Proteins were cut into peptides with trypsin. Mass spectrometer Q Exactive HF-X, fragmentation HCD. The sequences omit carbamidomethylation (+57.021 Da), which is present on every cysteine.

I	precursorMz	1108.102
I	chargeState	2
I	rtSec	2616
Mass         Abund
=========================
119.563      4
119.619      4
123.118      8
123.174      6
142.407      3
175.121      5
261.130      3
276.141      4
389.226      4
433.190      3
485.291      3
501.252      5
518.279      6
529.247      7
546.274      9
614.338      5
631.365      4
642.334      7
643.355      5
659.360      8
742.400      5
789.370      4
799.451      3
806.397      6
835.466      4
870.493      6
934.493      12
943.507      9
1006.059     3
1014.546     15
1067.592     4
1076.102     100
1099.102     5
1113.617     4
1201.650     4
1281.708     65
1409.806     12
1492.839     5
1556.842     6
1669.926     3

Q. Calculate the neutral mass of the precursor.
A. 2214.189 Da [(m/z − 1.00728) × 2].

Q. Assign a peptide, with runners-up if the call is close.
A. {"FGGGNILM[Oxidation]KPAVAGSGVSAGGPVR": 0.99}

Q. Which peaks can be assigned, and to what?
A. 175.121 is y1; 261.130 is int(LM[Oxidation]); 276.141 is int(M[Oxidation]K); 389.226 is int(LM[Oxidation]K); 433.190 is b5; 485.291 is y5; 518.279 is a6; 529.247 is b6-NH3; 546.274 is b6; 631.365 is a7; 642.334 is b7-NH3; 643.355 is y7; 659.360 is b7; 742.400 is b8-CH4SO; 789.370 is b8-NH3; 799.451 is y9; 806.397 is b8; 835.466 is y18^2; 870.493 is b9-CH4SO; 934.493 is b9; 943.507 is y11; 1006.059 is y22^2; 1014.546 is y12; 1076.102 is p-CH4SO^2; 1099.102 is p-H2O^2; 1113.617 is y13; 1201.650 is b12; 1281.708 is y15; 1409.806 is y16; 1492.839 is y17-CH4SO; 1556.842 is y17; 1669.926 is y18

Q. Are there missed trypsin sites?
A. No site was missed.

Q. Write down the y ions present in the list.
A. y1, y5, y7, y9, y11, y12, y13, y15, y16, y17, y18 and y22.

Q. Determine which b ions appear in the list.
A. b5, b6, b7, b8, b9 and b12.

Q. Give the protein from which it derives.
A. Small ribosomal subunit protein uS5 (rpsE, A0A2R7ZUI9, Carnobacterium divergens), residues 89 to 112; number of other genes with the same peptide: 1.